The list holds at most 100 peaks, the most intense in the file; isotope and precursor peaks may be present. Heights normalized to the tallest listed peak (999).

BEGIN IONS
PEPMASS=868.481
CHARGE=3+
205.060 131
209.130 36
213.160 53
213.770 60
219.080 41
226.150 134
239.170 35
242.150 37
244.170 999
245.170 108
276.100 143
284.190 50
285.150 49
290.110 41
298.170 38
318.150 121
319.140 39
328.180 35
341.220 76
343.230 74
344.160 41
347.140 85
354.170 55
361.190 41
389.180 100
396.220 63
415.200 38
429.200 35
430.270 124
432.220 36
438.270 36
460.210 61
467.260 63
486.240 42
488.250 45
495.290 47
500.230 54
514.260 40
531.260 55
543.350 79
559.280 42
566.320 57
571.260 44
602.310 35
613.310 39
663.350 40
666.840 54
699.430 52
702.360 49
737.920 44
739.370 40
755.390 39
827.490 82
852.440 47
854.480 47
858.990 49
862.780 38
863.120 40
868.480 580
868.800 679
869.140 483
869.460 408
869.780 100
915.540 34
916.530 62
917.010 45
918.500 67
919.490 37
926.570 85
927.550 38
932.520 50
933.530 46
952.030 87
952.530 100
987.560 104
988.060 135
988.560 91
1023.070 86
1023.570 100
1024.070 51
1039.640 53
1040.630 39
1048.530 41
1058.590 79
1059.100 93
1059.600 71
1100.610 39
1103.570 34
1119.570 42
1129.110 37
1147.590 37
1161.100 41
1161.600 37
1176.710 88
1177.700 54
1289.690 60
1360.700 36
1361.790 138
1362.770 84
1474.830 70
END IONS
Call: AVLGM[Oxidation]AAAADELLGQHLVQGVISVPK 99%
PTMs: oxidation on M5 | Elemental formula: C115H195N31O35S | Calculated monoisotopic mass: 2602.4153 Da | Bond coverage: 17 of 25 | Source protein: Glycerate kinase (Glyctk, Q0VGK3) | Organism: Rattus norvegicus | Order not shown by the fragments: A1-G4, E11-L13, G14-Q15, G20-V21, P25-K26
Peak annotations: 244.170 [y2], 276.100 [internal-GM[Oxidation]A], 318.150 [internal-LGM[Oxidation]], 341.220 [b4], 343.230 [y3], 347.140 [internal-GM[Oxidation]AA], 429.200 [internal-ADEL], 430.270 [y4], 488.250 [b5], 495.290 [b6-CH4SO], 543.350 [y5], 559.280 [b6], 699.430 [y7], 827.490 [y8], 858.990 [y16(2+)], 868.480 [parent(3+)], 916.530 [y17(2+)], 926.570 [y9], 952.030 [y18(2+)], 952.530 [y18(2+) 13C], 987.560 [y19(2+)], 988.060 [y19(2+) 13C], 988.560 [y19(2+) 13C2], 1023.070 [y20(2+)], 1023.570 [y20(2+) 13C], 1024.070 [y20(2+) 13C2], 1039.640 [y10], 1058.590 [y21(2+)], 1059.100 [y21(2+) 13C], 1059.600 [y21(2+) 13C2], 1176.710 [y11], 1361.790 [y13]

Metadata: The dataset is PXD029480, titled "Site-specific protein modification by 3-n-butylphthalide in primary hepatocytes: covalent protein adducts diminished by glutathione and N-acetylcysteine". Biological source: Rattus norvegicus. Digested with trypsin. MS instrument: Q Exactive HF-X.